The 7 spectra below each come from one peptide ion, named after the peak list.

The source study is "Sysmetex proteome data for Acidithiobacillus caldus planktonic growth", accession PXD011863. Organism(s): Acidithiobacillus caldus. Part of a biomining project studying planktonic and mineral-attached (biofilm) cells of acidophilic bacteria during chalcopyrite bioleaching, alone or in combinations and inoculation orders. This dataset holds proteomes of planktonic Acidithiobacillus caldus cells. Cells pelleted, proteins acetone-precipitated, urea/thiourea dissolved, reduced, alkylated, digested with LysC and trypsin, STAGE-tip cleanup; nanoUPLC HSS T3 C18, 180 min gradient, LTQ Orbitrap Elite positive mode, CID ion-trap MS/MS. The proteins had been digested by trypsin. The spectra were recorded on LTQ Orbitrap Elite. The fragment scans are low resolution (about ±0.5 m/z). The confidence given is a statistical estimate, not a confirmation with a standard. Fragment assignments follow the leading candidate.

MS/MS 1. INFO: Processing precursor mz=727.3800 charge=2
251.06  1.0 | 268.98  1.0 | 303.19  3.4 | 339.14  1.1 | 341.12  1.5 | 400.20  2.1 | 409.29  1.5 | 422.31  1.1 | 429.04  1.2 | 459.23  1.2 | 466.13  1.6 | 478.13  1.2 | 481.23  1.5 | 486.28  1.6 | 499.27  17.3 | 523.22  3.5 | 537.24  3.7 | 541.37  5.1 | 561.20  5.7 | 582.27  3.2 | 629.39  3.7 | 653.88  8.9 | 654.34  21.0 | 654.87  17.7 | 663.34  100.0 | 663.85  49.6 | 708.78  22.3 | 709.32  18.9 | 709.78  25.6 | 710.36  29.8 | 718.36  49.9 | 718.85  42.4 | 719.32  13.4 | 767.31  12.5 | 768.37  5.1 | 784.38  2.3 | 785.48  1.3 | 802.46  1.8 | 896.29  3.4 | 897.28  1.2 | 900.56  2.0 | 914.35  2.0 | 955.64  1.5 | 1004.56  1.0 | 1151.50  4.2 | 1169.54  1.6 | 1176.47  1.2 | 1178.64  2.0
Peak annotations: y2+ +RK at 303.19, b5+ at 523.22, b7+ +ED at 767.31, b8+ +E at 896.29, b10+ +VR at 1151.50, b11++ +R at 654.34, y4-NH3+ at 541.37, y6-H2O+ at 784.38, y7-NH3+ at 914.35, p-H2O++ at 718.36, b7+ 13C at 768.37, b8+ 13C at 897.28
First choice: ASLHNEDEVRRK 0.99

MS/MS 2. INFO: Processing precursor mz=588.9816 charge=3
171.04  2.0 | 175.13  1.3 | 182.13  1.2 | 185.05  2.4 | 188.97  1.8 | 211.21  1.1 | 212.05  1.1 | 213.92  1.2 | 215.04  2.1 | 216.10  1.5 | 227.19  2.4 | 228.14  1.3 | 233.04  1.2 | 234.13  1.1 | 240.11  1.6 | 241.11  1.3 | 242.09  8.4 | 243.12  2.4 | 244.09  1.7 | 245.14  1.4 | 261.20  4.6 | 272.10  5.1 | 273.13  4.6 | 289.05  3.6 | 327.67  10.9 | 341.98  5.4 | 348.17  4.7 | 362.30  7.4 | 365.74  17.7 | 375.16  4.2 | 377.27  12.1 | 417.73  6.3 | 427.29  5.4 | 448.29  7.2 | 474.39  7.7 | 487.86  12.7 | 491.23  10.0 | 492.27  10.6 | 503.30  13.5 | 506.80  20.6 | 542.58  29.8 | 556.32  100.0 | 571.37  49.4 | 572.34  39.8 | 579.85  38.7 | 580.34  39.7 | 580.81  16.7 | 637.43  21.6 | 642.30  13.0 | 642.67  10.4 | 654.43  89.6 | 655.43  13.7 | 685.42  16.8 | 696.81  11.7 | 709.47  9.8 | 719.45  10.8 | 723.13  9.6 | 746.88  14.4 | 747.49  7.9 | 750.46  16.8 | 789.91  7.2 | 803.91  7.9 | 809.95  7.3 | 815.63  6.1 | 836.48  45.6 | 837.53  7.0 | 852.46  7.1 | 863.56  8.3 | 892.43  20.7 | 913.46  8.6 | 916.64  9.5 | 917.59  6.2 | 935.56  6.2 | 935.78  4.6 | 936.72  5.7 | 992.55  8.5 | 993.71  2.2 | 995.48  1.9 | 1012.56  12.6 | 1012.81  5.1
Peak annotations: y3+ +AAK at 289.05, y7+ at 654.43, y7++ at 327.67, y8++ +V at 377.27, y9+ +V at 852.46, y10++ +Q at 491.23, b2+ +EP at 227.19, b9+ at 913.46, b10+ +V at 1012.56, b10++ at 506.80, b11++ +V at 556.32, y3-NH3+ at 272.10, b9-H2O++ at 448.29, y7+ 13C at 655.43
First choice: EPMGALVSQVVPNGPAAK 0.90

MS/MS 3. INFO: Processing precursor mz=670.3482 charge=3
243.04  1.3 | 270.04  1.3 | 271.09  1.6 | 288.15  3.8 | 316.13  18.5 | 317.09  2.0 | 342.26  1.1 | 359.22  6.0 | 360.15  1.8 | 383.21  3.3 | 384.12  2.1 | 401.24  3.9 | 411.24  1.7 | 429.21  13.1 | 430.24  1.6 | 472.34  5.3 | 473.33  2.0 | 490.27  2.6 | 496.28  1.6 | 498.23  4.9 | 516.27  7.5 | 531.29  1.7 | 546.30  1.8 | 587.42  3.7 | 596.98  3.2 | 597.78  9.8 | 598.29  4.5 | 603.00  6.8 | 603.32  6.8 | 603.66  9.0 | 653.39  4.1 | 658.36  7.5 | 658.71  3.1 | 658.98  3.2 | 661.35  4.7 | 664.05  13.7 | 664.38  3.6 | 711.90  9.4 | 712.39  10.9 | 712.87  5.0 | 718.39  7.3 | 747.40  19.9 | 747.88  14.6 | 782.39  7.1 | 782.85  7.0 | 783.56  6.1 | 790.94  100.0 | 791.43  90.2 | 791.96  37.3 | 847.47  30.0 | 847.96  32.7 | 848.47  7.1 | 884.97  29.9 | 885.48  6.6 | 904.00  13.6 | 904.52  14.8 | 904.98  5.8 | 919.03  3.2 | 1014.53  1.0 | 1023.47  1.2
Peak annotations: y3+ +ALR at 359.22, y4+ +L at 472.34, y10++ at 597.78, y12++ +EV at 711.90, y13++ +A at 747.40, y14++ +S at 790.94, y15++ +L at 847.47, y16++ +L at 904.00, b3+ +SDL at 316.13, b4+ +L at 429.21, b5+ +S at 516.27, b6+ +A at 587.42, y6-H2O+ at 653.39, b5-H2O+ at 498.23, y3+ 13C at 360.15, b4+ 13C at 430.24, y4+ 13C at 473.33
First choice: SDLLSAEVHQEEAQLALR 0.99

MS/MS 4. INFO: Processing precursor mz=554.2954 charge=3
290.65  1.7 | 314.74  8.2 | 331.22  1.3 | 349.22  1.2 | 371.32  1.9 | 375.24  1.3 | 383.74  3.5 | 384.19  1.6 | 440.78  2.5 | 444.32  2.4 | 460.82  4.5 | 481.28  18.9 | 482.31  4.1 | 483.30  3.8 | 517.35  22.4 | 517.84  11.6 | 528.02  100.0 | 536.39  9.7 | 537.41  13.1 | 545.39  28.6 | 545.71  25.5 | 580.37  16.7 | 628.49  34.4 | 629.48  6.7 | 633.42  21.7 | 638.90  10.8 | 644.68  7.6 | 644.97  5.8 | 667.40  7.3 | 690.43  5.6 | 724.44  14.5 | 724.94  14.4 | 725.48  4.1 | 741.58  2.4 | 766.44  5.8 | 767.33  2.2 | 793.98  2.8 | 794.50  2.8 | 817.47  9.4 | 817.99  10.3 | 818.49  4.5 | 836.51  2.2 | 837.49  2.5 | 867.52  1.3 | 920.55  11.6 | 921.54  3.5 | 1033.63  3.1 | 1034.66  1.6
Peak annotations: y6+ at 628.49, y6++ at 314.74, y7+ +I at 741.58, y10++ +YGQ at 545.39, b3+ +MAQ at 331.22, b4+ +I at 444.32, b8+ at 920.55, b8++ at 460.82, b9+ +I at 1033.63, b9++ at 517.35, y7-NH3+ at 724.44, y10-H2O++ at 536.39, y6+ 13C at 629.48, b8+ 13C at 921.54, b9+ 13C at 1034.66
First choice: MAQIQYGQIPALEAK 0.90

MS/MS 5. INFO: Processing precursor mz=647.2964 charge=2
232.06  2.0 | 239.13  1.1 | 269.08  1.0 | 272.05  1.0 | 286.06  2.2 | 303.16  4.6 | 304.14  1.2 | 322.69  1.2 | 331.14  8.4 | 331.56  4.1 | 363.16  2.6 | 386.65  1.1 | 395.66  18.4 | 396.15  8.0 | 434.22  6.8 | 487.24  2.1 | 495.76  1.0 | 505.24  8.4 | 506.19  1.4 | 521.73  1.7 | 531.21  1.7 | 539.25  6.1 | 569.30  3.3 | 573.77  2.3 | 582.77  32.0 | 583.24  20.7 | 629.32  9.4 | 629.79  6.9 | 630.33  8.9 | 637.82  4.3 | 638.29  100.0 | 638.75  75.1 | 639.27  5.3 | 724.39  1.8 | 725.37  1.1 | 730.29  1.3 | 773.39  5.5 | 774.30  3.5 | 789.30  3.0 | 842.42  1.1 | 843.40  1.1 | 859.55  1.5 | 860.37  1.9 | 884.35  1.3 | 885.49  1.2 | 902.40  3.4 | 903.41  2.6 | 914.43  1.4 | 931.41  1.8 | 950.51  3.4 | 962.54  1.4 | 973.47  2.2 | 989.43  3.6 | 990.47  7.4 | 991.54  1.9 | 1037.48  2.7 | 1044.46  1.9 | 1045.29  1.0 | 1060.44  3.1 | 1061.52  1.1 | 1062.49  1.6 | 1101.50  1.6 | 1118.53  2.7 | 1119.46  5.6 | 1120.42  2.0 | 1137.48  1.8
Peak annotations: y2+ +GR at 232.06, y3+ +M at 363.16, y4+ +A at 434.22, y5+ +A at 505.24, y6++ +R at 331.14, y7++ +E at 395.66, y9+ +AE at 990.47, y10++ +S at 539.25, y11++ +S at 582.77, b7+ at 789.30, b11+ at 1119.46, y7-NH3+ at 773.39, y8-NH3+ at 902.40, y9-NH3+ at 973.47, y10-NH3+ at 1060.44, b3-H2O+ at 286.06, p-H2O++ at 638.29, y5+ 13C at 506.19, y7-NH3+ 13C at 774.30, y9+ 13C at 991.54, y10-NH3+ 13C at 1061.52, b11+ 13C at 1120.42
First choice: ESSAEERAAMGR 0.99

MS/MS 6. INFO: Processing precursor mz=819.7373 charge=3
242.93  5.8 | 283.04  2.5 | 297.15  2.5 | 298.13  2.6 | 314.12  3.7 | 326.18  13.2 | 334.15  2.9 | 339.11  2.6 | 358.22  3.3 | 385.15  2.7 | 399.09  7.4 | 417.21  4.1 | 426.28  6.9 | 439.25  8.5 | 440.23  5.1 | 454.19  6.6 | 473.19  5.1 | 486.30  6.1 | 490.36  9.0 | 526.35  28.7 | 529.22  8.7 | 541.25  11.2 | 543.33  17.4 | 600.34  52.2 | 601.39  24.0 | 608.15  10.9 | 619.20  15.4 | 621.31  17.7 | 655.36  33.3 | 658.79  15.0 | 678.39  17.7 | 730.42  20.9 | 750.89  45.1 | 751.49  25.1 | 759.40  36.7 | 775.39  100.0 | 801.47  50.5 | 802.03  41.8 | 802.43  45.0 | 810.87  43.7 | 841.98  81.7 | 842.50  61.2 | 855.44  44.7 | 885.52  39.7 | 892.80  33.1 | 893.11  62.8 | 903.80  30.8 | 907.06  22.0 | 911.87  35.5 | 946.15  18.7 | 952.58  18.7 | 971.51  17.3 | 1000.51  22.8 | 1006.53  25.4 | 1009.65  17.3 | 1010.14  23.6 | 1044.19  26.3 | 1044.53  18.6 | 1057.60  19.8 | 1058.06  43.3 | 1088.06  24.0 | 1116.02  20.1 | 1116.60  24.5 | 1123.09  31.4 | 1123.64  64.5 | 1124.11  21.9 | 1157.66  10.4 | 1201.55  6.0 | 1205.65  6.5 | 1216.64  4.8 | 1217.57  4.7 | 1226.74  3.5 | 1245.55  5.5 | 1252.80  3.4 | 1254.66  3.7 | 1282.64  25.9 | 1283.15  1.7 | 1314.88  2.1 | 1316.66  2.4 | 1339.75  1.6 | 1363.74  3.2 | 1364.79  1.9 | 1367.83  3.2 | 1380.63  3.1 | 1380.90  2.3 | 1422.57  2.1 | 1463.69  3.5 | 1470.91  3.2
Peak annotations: y3+ +LGH at 326.18, y4+ +I at 439.25, y5+ +S at 526.35, y6+ +E at 655.36, y12+ at 1252.80, y16++ at 841.98, b4+ at 417.21, b6+ +AM at 619.20, b8+ +GV at 775.39, b10+ +PV at 971.51, b12+ +YA at 1205.65, b20++ at 1010.14, b22++ +IL at 1123.09, b4-H2O+ at 399.09, b11-H2O+ at 1116.60, b18-H2O++ at 893.11, b21-H2O++ at 1057.60
First choice: SEAEAMGVPVYANLAEAVESILGH 0.90

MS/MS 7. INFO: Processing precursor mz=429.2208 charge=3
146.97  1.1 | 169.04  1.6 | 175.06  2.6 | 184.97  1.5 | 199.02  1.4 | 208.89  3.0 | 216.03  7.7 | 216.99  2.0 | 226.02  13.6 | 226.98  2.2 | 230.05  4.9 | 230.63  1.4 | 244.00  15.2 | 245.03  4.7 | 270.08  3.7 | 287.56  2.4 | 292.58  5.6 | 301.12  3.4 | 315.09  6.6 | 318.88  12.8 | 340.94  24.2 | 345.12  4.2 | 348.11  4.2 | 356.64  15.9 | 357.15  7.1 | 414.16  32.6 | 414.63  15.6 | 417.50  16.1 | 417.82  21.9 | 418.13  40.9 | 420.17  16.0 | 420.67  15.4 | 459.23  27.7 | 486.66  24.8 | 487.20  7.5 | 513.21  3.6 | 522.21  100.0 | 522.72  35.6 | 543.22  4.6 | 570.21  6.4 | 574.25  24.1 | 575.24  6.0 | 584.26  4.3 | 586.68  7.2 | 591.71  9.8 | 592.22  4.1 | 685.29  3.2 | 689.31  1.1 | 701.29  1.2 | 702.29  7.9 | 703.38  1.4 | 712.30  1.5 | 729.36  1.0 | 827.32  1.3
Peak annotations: y4+ at 459.23, y5+ +D at 574.25, y5++ at 287.56, y6+ +Q at 702.29, b2+ +RL at 270.08, b5+ +GEQ at 584.26, b5++ at 292.58, b6+ +Q at 712.30, b6++ at 356.64, b7++ +D at 414.16, b10++ +PSQ at 570.21, y3-NH3+ at 345.12, y6-NH3+ at 685.29, y5+ 13C at 575.24, y6+ 13C at 703.38
First choice: RLGEQQDPSQK 0.98